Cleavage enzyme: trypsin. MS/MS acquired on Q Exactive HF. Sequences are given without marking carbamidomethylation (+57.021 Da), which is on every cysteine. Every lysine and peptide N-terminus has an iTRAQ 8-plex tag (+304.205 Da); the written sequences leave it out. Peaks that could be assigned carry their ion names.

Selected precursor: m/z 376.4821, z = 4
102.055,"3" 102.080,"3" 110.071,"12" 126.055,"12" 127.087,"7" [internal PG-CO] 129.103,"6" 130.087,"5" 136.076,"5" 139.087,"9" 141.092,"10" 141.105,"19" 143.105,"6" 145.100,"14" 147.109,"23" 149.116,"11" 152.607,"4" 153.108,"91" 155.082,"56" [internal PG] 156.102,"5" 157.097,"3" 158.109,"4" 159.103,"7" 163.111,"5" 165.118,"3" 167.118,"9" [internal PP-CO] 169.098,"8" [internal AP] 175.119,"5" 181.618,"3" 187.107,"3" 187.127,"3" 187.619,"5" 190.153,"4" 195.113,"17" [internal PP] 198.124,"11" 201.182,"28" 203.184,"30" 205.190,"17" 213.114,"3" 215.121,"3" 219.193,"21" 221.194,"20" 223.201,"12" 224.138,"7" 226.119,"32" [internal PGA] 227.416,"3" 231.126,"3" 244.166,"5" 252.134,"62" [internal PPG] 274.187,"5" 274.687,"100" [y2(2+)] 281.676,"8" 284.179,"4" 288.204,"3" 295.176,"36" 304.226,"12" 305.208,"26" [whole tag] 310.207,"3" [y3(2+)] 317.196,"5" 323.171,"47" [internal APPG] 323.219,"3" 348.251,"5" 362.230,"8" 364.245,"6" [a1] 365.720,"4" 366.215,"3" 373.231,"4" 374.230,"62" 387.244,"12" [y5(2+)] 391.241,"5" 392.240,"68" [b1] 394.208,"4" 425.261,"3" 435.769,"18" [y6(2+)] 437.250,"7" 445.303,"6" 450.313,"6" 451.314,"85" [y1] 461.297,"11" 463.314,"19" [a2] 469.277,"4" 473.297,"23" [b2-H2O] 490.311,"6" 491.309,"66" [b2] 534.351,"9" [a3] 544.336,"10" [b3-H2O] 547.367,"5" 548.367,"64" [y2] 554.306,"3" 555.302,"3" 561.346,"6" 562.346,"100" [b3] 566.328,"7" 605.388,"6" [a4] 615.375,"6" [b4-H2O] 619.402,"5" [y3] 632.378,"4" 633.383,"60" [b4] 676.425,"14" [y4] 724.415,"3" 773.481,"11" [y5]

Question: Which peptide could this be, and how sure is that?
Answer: SVAAPPGAPK [confident, 99%]

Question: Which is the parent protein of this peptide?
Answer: G1 to S phase transition 1 (GSPT1, A0A452DZN0), residues 201 to 210 (other genes whose proteins hold it: 5).

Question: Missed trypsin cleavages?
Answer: None present.